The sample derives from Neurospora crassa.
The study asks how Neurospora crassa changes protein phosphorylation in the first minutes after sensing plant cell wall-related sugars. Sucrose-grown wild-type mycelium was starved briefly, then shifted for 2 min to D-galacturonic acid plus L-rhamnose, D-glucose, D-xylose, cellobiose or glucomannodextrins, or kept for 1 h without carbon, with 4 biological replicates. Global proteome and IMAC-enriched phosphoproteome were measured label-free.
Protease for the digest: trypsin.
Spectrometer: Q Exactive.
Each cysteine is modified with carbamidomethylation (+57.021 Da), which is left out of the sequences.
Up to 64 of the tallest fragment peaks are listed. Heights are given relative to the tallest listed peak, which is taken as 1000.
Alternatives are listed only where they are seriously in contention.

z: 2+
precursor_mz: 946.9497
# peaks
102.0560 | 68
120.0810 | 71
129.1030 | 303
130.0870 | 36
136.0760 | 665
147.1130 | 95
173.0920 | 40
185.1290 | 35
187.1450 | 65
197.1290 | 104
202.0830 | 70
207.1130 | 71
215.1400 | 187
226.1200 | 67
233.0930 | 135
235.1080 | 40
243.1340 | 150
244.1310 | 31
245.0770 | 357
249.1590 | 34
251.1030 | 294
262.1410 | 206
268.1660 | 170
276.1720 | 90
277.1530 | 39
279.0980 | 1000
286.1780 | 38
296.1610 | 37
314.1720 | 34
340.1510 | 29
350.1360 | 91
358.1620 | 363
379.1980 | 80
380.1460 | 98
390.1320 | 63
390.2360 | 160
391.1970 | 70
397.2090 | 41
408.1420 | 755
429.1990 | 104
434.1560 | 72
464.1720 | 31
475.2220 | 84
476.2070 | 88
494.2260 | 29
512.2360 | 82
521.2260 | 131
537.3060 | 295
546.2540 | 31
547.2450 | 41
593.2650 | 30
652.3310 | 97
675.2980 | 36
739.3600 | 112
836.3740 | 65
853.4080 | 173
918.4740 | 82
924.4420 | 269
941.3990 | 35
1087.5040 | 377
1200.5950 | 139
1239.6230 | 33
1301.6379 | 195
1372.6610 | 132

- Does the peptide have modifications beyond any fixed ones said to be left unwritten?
  The answer is no.

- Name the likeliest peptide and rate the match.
  YDELATLYANSDFKDK
Posterior probability: 99%

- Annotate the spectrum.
  m/z 279.0980: b_2
m/z 408.1420: b_3
m/z 136.0760: Imm-Y
m/z 1087.5040: y_9
m/z 358.1620: internal DEL
m/z 245.0770: internal DE
m/z 129.1030: y_1-H2O
m/z 537.3060: y_4
m/z 251.1030: a_2
m/z 924.4420: y_8
m/z 262.1410: y_2
m/z 1301.6379: y_11
m/z 215.1400: internal TL
m/z 853.4080: y_7
m/z 268.1660: internal LAT-H2O
m/z 390.2360: y_3
m/z 243.1340: internal EL
m/z 1200.5950: y_10
m/z 1372.6610: y_12
m/z 521.2260: b_4
m/z 739.3600: y_6
m/z 197.1290: internal TL-H2O
m/z 429.1990: internal DELA
m/z 380.1460: a_3
m/z 652.3310: y_5
m/z 147.1130: y_1
m/z 350.1360: internal SDF
m/z 276.1720: internal FK
m/z 120.0810: Imm-F
m/z 207.1130: internal YA-CO
m/z 202.0830: internal NS
m/z 391.1970: internal DFK
m/z 102.0560: Imm-E
m/z 187.1450: internal TL-CO
m/z 836.3740: y_7-NH3
m/z 390.1320: b_3-H2O
m/z 173.0920: internal AT
m/z 235.1080: internal YA
m/z 277.1530: internal LY
m/z 286.1780: internal LAT
m/z 296.1610: internal ELA-H2O
m/z 130.0870: y_1-NH3
m/z 675.2980: b_6-H2O
m/z 185.1290: internal LA
m/z 249.1590: internal LY-CO
m/z 314.1720: internal ELA
m/z 244.1310: y_2-H2O
m/z 340.1510: internal DEL-H2O

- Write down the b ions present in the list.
  b2, b3 and b4.

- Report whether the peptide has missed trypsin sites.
  The enzyme failed to cut after K14, giving a count of 1.

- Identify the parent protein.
  Protein disulfide-isomerase (NCU09223, Q7S399), residues 395 to 410.

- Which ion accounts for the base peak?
  The ion b_2 accounts for m/z 279.0980: the first 2 residues (YD), charge 1+.